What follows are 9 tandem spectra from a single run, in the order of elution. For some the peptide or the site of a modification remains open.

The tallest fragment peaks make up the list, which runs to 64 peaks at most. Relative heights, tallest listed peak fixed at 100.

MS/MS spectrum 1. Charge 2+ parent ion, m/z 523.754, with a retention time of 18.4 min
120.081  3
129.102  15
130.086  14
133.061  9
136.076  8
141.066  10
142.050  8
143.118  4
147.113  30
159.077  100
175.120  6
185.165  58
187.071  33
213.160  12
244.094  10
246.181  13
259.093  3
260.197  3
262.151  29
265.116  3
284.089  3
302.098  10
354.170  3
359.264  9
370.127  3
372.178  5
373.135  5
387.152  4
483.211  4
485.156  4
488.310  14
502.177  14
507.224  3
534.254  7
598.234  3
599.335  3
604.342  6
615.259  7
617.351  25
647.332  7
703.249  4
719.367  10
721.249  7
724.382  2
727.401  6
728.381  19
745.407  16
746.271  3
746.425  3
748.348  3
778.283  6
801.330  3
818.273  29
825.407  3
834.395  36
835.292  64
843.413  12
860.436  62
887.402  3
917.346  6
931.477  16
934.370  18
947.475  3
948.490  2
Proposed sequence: N(deam)ADQEELVK (secure, 99%)
PTMs: deamidation on N1
Peak annotations: [(147.11, "y1 +K"), (246.18, "y2 +V"), (359.26, "y3 +L"), (488.31, "y4 +E"), (617.35, "y5 +E"), (745.41, "y6 +Q"), (860.44, "y7 +D"), (931.48, "y8 +A"), (187.07, "b2 +N(deam)A"), (302.10, "b3 +D"), (801.33, "b7"), (129.10, "y1-18"), (130.09, "y1-17"), (599.34, "y5-18"), (727.40, "y6-18"), (728.38, "y6-17"), (843.41, "y7-17"), (284.09, "b3-18"), (159.08, "a2"), (185.17, "internal LV-28"), (213.16, "internal LV"), (244.09, "internal DQ"), (259.09, "internal EE"), (372.18, "internal EEL"), (373.14, "internal DQE"), (387.15, "internal QEE"), (502.18, "internal DQEE")]

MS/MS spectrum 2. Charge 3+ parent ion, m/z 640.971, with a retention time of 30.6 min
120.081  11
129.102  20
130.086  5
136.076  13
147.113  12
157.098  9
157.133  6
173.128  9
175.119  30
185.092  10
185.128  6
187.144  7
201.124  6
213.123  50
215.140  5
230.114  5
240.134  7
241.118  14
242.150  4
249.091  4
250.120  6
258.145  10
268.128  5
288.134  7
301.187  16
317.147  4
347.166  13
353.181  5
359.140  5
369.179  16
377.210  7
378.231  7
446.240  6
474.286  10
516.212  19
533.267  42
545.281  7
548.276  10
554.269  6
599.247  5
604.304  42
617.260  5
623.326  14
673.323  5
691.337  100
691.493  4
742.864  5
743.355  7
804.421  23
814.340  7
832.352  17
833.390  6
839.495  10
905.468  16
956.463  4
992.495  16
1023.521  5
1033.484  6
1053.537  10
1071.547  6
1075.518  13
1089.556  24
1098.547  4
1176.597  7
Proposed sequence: (fo)-DIQMTQSPSTLSASVGDR (favoured, 75%)
Peak annotations: [(175.12, "y1 +R"), (347.17, "y3 +GD"), (446.24, "y4 +V"), (533.27, "y5 +S"), (604.30, "y6 +A"), (691.34, "y7 +S"), (804.42, "y8 +L"), (905.47, "y9 +T"), (992.50, "y10 +S"), (1089.56, "y11 +P"), (545.28, "y11^2+"), (516.21, "b4"), (617.26, "b5 +T"), (832.35, "b7 +QS"), (673.32, "y7-18"), (1071.55, "y11-18"), (599.25, "b5-18"), (814.34, "b7-18"), (129.10, "internal VG-28"), (157.10, "internal VG"), (173.13, "internal LS-28"), (185.09, "internal SP"), (187.14, "internal TL-28"), (201.12, "internal LS"), (215.14, "internal TL"), (230.11, "internal TQ"), (240.13, "internal ASV-18"), (242.15, "internal IQ"), (258.15, "internal ASV"), (317.15, "internal TQS")]

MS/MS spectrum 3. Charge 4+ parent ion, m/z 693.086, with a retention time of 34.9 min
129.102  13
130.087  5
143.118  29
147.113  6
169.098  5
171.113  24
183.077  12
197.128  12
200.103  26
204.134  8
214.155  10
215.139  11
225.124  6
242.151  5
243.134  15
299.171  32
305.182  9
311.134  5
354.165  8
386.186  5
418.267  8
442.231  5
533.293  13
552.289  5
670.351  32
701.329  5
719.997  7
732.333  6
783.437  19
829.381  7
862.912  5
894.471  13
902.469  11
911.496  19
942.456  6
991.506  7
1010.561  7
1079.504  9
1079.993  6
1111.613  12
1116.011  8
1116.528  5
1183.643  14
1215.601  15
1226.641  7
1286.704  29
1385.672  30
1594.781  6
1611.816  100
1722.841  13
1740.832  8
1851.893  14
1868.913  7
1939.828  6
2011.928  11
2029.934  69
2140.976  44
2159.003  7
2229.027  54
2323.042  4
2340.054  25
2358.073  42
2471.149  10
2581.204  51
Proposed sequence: VAQLEAQ(deam)C(cam)QEPC(cam)KDTVQIHDITGK (favoured, 70%); VAQLEAQC(cam)Q(deam)EPC(cam)KDTVQIHDITGK (outside chance, 30%)
The peaks do not settle the modification site.
Peak annotations (best match): [(147.11, "y1 +K"), (204.13, "y2 +G"), (305.18, "y3 +T"), (418.27, "y4 +I"), (533.29, "y5 +D"), (670.35, "y6 +H"), (783.44, "y7 +I"), (911.50, "y8 +Q"), (1010.56, "y9 +V"), (1111.61, "y10 +T"), (1226.64, "y11 +D"), (1611.82, "y14 +PC(cam)K"), (1868.91, "y16 +QE"), (1079.50, "y18^2+ +Q(deam)C(cam)"), (720.00, "y18^3+"), (2229.03, "y19 +A"), (2358.07, "y20 +E"), (2471.15, "y21 +L"), (171.11, "b2 +VA"), (299.17, "b3 +Q"), (129.10, "y1-18"), (130.09, "y1-17"), (894.47, "y8-17"), (1594.78, "y14-17"), (1722.84, "y15-18"), (1851.89, "y16-17"), (2011.93, "y17-17"), (2140.98, "y18-17"), (2340.05, "y20-18"), (2581.20, "y22-18"), (143.12, "a2"), (197.13, "internal IT-18"), (200.10, "internal AQ"), (214.16, "internal QL-28"), (215.14, "internal IT"), (225.12, "internal LE-18"), (242.15, "internal QL"), (243.13, "internal LE"), (386.19, "internal PC(cam)K"), (442.23, "internal AQLE"), (701.33, "internal PC(cam)KDTV")]

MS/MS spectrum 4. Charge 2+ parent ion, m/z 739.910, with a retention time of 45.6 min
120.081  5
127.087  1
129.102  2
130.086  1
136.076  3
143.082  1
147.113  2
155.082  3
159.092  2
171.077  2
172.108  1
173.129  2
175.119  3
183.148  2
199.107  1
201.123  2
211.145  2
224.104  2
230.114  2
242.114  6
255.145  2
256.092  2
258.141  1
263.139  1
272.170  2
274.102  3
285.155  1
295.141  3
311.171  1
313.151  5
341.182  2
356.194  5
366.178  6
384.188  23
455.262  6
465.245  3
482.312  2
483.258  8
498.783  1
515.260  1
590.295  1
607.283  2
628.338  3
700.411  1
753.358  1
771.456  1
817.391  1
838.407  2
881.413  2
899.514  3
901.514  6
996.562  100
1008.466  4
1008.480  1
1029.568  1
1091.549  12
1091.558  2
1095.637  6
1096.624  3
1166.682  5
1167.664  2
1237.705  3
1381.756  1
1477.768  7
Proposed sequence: PGSAAVPGAAFAPIPR (secure, 99%)
PTMs: none
Peak annotations: [(175.12, "y1 +R"), (272.17, "y2 +P"), (482.31, "y4 +PI"), (700.41, "y6 +FA"), (771.46, "y7 +A"), (899.51, "y9 +GA"), (996.56, "y10 +P"), (498.78, "y10^2+"), (1095.64, "y11 +V"), (1166.68, "y12 +A"), (1237.71, "y13 +A"), (1381.76, "y15 +GS"), (155.08, "b2 +PG"), (242.11, "b3 +S"), (313.15, "b4 +A"), (384.19, "b5 +A"), (483.26, "b6 +V"), (255.15, "y2-17"), (224.10, "b3-18"), (295.14, "b4-18"), (366.18, "b5-18"), (465.25, "b6-18"), (127.09, "a2"), (285.16, "a4"), (356.19, "a5"), (455.26, "a6"), (143.08, "internal AA"), (183.15, "internal PI-28"), (211.15, "internal PI"), (230.11, "internal SAA"), (515.26, "internal PGAAFA"), (120.08, "imm F")]

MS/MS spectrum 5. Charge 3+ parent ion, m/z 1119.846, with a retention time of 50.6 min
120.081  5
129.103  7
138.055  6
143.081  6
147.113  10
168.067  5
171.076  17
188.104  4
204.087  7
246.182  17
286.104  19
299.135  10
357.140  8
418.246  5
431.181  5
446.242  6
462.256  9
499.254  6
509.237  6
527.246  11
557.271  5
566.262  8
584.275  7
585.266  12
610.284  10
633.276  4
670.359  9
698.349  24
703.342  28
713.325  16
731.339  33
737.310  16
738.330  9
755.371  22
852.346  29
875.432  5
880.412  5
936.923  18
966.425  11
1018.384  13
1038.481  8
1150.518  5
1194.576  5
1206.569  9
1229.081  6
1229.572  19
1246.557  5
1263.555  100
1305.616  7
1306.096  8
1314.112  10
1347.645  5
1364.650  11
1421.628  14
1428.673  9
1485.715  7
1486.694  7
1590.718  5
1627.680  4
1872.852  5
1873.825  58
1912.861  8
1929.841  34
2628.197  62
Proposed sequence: GFP(ox)GDAGLP(ox)GPP(ox)GFLGP(ox)P(ox)GPAGTP(ox)GQIDC(cam)DTDVK (outside chance, 25%); GFP(ox)GDAGLP(ox)GPP(ox)GFLGPP(ox)GP(ox)AGTP(ox)GQIDC(cam)DTDVK (outside chance, 10%)
The peaks do not settle the modification site.
Peak annotations (best match): [(147.11, "y1 +K"), (246.18, "y2 +V"), (462.26, "y4 +TD"), (737.31, "y6 +C(cam)D"), (852.35, "y7 +D"), (1150.52, "y10 +GQI"), (1263.56, "y11 +P(ox)"), (1421.63, "y13 +GT"), (1872.85, "y18"), (936.92, "y18^2+"), (1929.84, "y19 +G"), (1229.08, "y24^2+"), (1314.11, "y26^2+ +P(ox)G"), (731.34, "b8"), (1428.67, "b15"), (1485.72, "b16 +G"), (129.10, "y1-18"), (738.33, "y14-17^2+"), (1912.86, "y19-17"), (713.33, "b8-18"), (703.34, "a8"), (143.08, "internal P(ox)G-28"), (171.08, "internal P(ox)G"), (286.10, "internal P(ox)GD"), (299.14, "internal P(ox)GQ"), (357.14, "internal P(ox)GDA"), (431.18, "internal DTDV"), (509.24, "internal P(ox)P(ox)GPAG"), (527.25, "internal P(ox)GQID"), (585.27, "internal P(ox)GPP(ox)GF"), (120.08, "imm F")]

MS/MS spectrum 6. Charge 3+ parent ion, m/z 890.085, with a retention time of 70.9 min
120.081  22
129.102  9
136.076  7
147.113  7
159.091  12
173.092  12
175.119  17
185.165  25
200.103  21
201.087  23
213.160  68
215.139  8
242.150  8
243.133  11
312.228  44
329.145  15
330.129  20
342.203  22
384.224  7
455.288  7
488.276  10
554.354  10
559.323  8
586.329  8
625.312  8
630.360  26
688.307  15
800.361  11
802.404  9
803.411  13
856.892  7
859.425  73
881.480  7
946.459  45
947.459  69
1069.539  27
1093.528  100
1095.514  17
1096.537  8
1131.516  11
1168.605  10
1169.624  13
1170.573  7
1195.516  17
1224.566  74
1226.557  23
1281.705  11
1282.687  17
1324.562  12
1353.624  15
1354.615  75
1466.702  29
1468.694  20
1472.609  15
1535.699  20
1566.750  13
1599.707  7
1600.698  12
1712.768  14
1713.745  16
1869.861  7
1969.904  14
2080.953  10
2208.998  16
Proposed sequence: AQ(deam)ELQQTGVLGAFESSFWHM(ox)QEK (uncertain, 55%); AQELQ(deam)QTGVLGAFESSFWHM(ox)QEK (outside chance, 15%); AQELQQ(deam)TGVLGAFESSFWHM(ox)QEK (outside chance, 15%)
The peaks do not settle the modification site.
Peak annotations (best match): [(147.11, "y1 +K"), (688.31, "y5"), (1195.52, "y9"), (1324.56, "y10 +E"), (1599.71, "y13 +GAF"), (800.36, "y13^2+"), (1712.77, "y14 +L"), (856.89, "y14^2+"), (1969.90, "y17 +TGV"), (201.09, "b2 +AQ(deam)"), (330.13, "b3 +E"), (1069.54, "b10"), (129.10, "y1-18"), (1131.52, "y9-64"), (1535.70, "y13-64"), (2080.95, "y18-17"), (2209.00, "y19-17"), (173.09, "a2"), (120.08, "imm F"), (159.09, "imm W"), (1600.70, "y13 M+1")]

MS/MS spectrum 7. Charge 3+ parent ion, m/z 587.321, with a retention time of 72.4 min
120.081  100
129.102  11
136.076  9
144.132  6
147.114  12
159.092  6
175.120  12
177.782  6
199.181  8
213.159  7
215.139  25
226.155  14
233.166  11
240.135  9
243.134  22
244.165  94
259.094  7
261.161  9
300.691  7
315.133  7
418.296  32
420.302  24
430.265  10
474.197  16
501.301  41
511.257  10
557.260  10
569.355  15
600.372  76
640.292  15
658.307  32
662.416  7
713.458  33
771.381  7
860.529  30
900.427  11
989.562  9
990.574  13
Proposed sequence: LQ(deam)EGQTLEFLVASVPK (secure, 98%)
PTMs: deamidation on Q2
Peak annotations: [(147.11, "y1 +K"), (244.17, "y2 +P"), (430.27, "y4 +SV"), (501.30, "y5 +A"), (600.37, "y6 +V"), (300.69, "y6^2+"), (713.46, "y7 +L"), (860.53, "y8 +F"), (989.56, "y9 +E"), (243.13, "b2 +LQ(deam)"), (557.26, "b5 +EGQ"), (658.31, "b6 +T"), (771.38, "b7 +L"), (900.43, "b8 +E"), (129.10, "y1-18"), (226.16, "y2-18"), (640.29, "b6-18"), (215.14, "a2"), (213.16, "internal LV"), (233.17, "internal FL-28"), (259.09, "internal Q(deam)E"), (261.16, "internal FL"), (120.08, "imm F")]

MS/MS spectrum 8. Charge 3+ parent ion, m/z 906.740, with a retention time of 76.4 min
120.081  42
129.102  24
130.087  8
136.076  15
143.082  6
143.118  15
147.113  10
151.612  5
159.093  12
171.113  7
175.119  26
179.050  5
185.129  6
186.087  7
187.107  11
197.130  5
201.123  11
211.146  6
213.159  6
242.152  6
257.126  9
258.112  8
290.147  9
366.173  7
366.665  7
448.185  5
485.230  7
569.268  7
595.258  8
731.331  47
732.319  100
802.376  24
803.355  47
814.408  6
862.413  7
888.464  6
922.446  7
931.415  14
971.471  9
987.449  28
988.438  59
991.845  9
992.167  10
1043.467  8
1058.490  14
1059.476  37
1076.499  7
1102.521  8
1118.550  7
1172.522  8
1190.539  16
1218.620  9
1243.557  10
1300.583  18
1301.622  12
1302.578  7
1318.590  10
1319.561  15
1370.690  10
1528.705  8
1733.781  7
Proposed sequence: FGQDFSTFLEAGVEMAGQAPSQ(deam)EDR (favoured, 65%); FGQDFSTFLEAGVEMAGQ(deam)APSQEDR (outside chance, 25%)
The peaks do not settle the modification site.
Peak annotations (best match): [(175.12, "y1 +R"), (290.15, "y2 +D"), (732.32, "y6"), (366.67, "y6^2+"), (803.36, "y7 +A"), (931.42, "y8 +Q"), (988.44, "y9 +G"), (1059.48, "y10 +A"), (1319.56, "y12 +EM"), (448.19, "b4"), (595.26, "b5 +F"), (1172.52, "b10"), (1243.56, "b11 +A"), (1300.58, "b12 +G"), (1528.71, "b14 +VE"), (186.09, "internal GQ"), (257.13, "internal AGQ"), (258.11, "internal EAG"), (120.08, "imm F")]

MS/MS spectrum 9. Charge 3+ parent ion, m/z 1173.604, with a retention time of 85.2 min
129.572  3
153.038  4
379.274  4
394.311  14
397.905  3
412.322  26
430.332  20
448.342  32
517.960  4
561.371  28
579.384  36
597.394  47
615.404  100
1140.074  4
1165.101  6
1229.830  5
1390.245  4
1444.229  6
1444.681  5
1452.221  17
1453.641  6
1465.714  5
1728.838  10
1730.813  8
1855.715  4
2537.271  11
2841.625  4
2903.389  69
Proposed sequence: unidentified

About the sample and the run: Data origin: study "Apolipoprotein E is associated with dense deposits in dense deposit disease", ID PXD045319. Species: Homo sapiens. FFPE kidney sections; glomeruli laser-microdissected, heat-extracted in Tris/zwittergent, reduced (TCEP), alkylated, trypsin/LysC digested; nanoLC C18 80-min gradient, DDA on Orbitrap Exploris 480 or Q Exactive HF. Conditions of this sample: material: laser-microdissected glomeruli (FFPE kidney biopsy). For digestion, trypsin was used.